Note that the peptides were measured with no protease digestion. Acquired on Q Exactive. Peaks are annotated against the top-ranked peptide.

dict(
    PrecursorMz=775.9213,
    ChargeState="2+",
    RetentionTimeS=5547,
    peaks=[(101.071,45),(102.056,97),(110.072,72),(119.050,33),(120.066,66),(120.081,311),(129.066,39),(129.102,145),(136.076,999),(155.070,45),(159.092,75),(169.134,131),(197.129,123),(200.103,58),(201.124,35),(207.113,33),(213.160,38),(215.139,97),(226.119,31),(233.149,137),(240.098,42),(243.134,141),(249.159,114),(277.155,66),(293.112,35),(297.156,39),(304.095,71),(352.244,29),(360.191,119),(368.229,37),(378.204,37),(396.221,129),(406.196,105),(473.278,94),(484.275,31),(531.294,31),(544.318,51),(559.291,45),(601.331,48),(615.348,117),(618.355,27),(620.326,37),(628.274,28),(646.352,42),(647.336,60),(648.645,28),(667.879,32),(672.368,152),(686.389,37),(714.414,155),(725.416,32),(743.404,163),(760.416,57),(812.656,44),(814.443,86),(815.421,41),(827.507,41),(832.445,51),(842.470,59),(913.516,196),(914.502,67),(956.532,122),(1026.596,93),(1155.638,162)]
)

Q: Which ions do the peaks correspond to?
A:
  120.066 y1
  233.149 y2
  129.066 b2
  200.103 b3
  297.156 b4
  396.221 b5
  559.291 b6
  672.368 b7
  743.404 b8
  814.443 b9
  913.516 b10
  1026.596 b11
  1155.638 b12
  102.056 y1-H2O
  215.139 y2-H2O
  378.204 y3-H2O
  620.326 y5-H2O
  101.071 a2
  368.229 a5
  531.294 a6
  169.134 int(PV-CO)
  197.129 int(PV)
  213.160 int(VL)
  226.119 int(GAP)
  243.134 int(LE)
  249.159 int(YL-CO)
  277.155 int(YL)
  293.112 int(EY)
  360.191 int(PVY)
  406.196 int(LEY)
  473.278 int(PVYL)
  615.348 int(PVYLAA)
  136.076 imm(Y)

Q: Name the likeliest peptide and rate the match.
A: AGAPVYLAAVLEYLT
Confidence in the match: probable, 90%

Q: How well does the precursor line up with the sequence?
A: theoretical_mz=775.9269; error=-7.2 ppm.

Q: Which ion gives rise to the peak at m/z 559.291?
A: The identity of the m/z 559.291 peak is b6: the first 6 residues (AGAPVY), charge 1+.